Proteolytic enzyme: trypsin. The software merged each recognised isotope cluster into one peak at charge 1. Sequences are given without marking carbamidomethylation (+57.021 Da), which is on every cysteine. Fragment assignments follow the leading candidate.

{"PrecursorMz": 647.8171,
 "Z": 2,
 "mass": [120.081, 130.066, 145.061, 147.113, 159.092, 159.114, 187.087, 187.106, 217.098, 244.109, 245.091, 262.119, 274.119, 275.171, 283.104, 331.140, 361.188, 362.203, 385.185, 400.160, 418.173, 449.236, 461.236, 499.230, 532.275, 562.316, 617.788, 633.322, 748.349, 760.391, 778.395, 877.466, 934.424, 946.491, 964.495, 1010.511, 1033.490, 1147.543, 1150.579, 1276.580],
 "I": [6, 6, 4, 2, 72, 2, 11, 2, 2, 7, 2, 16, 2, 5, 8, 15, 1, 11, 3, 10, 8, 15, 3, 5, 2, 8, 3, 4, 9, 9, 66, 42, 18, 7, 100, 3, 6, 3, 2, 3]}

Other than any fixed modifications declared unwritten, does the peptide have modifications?
No, none.

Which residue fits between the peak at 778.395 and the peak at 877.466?
The spacing comes out at 99.071. That corresponds to valine (V), residue mass 99.068.

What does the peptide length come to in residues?
Peptide length = 13 residues.

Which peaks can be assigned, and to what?
| m/z | ion |
|---|---|
| 147.113 | y1 |
| 275.171 | y3 |
| 362.203 | y4 |
| 449.236 | y5 |
| 562.316 | y6 |
| 778.395 | y8 |
| 877.466 | y9 |
| 964.495 | y10 |
| 1150.579 | y11 |
| 145.061 | b2 |
| 331.140 | b3 |
| 418.173 | b4 |
| 760.391 | y8-H2O |
| 946.491 | y10-H2O |
| 400.160 | b4-H2O |
| 499.230 | b5-H2O |
| 159.114 | internal-SV-CO |
| 187.106 | internal-SV |
| 244.109 | internal-GW |
| 274.119 | internal-WS |
| 159.092 | Imm-W |

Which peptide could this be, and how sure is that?
#1 SGWSVESLSSGAK (0.99)

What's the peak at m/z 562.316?
At m/z 562.316 the ion is y6, which denotes the last 6 residues (LSSGAK), charge 1+.

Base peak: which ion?
That's y10 at m/z 964.495, in other words the last 10 residues (SVESLSSGAK), charge 1+.